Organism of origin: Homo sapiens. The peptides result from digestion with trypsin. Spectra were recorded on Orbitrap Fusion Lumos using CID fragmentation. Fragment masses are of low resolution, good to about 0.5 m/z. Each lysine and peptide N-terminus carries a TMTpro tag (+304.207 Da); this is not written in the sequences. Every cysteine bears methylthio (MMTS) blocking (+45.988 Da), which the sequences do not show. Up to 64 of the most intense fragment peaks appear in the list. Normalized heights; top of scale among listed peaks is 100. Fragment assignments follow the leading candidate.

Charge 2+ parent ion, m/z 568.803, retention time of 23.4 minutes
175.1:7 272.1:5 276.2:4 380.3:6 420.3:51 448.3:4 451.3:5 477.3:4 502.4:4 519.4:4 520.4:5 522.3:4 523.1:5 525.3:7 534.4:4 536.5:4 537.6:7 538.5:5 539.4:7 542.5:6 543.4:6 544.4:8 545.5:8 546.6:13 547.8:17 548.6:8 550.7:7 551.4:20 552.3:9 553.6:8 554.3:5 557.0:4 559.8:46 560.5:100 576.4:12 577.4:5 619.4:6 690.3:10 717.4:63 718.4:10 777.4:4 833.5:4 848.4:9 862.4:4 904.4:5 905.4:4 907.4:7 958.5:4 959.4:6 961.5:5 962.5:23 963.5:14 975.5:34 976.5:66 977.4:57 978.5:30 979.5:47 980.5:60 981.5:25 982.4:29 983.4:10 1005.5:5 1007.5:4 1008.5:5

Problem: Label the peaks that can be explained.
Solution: y1 (175.1) | y7 (717.4) | b1 (420.3) | b2 (477.3) | b3 (576.4) | b4 (690.3) | b5 (777.4) | b6 (848.4) | b7 (962.5) | precursor-18^2 (559.8) | b3 M+1 (577.4) | y7 M+1 (718.4) | b7 M+1 (963.5)

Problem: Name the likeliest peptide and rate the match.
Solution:
* DGVNSANR | very high

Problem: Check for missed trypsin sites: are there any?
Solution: No.